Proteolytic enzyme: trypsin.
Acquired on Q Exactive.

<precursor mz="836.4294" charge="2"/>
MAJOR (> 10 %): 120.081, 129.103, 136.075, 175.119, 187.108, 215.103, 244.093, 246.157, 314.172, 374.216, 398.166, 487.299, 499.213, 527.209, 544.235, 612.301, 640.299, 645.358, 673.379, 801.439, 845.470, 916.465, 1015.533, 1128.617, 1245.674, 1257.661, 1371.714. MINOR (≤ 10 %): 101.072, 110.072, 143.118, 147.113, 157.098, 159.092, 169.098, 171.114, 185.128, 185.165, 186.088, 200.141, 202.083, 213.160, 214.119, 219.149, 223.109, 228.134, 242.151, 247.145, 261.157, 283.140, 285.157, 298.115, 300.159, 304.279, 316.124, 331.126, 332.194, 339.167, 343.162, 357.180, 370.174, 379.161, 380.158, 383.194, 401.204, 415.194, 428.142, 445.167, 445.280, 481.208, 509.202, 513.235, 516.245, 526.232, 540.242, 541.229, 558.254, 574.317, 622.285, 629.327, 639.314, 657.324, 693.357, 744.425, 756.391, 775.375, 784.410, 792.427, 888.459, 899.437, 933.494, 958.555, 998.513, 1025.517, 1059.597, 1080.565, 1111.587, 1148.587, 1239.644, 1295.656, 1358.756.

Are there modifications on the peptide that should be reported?
No.

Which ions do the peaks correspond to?
y_1 = 175.12; y_2 = 246.16; y_3 = 374.22; y_4 = 487.30; y_5 = 673.38; y_6 = 801.44; y_7 = 916.47; y_8 = 1015.53; y_9 = 1128.62; y_10 = 1257.66; y_11 = 1371.71; b_2 = 157.10; b_3 = 214.12; b_5 = 415.19; b_6 = 544.24; b_7 = 657.32; b_8 = 756.39; y_6-NH3 = 784.41; y_7-NH3 = 899.44; y_8-NH3 = 998.51; y_9-NH3 = 1111.59; y_10-H2O = 1239.64; b_4-H2O = 283.14; b_5-NH3 = 398.17; b_6-H2O = 526.23; b_6-NH3 = 527.21; b_7-H2O = 639.31; b_7-NH3 = 640.30; a_2 = 129.10; a_6 = 516.25; a_7 = 629.33; int(LV-CO) = 185.17; int(VD-CO) = 187.11; int(SN) = 202.08; int(LV) = 213.16; int(VD) = 215.10; int(LQ) = 242.15; int(NE) = 244.09; int(GGSN) = 316.12; int(SNE) = 331.13; int(NEL-H2O) = 339.17; int(VDQ) = 343.16; int(NEL) = 357.18; Q immonium = 101.07; W immonium = 159.09

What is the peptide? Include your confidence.
VGGSNELVDQWLQAR, near certain